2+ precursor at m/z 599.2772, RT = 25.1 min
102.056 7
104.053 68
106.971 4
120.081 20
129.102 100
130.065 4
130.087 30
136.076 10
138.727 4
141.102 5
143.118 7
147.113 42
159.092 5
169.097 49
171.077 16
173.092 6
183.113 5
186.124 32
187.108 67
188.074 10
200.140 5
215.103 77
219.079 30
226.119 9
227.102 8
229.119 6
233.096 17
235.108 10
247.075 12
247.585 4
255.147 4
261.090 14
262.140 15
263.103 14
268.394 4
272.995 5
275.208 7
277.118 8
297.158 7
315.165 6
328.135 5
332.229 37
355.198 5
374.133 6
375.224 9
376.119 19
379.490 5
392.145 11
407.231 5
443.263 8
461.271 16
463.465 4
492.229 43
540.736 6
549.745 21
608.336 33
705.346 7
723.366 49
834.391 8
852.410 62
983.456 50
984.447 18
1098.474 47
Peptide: VDMEDFEGKK [99%]
Calculated monoisotopic mass: 1196.5383 Da | Precursor mass error: +1.3 ppm | Bonds covered: 9 of 9 | Precursor neutral mass: 1196.540 Da | Stretches of unproven order: none
Assignments: 102.056: imm. E, 104.053: imm. M, 120.081: imm. F, 129.102: y1-H2O, 130.087: y1-NH3, 147.113: y1, 186.124: int. GK, 187.108: a2, 215.103: b2, 219.079: int. DM-CO, 233.096: int. ME-CO, 235.108: int. DF-CO, 247.075: int. DM, 261.090: int. ME, 263.103: int. DF, 275.208: y2, 277.118: int. FE, 297.158: int. EGK-H2O, 315.165: int. EGK, 328.135: b3-H2O, 332.229: y3, 374.133: int. EDF-H2O, 376.119: int. DME, 392.145: int. EDF, 443.263: y4-H2O, 461.271: y4, 492.229: y8 2+, 540.736: y9-H2O 2+, 549.745: y9 2+, 608.336: y5, 723.366: y6, 834.391: y7-H2O, 852.410: y7, 983.456: y8, 1098.474: y9

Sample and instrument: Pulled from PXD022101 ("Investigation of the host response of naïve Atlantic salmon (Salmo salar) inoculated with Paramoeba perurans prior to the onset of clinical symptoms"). Organism: Salmo salar. Enzymatic digestion was performed using trypsin. Data were collected with HCD fragmentation on Q Exactive.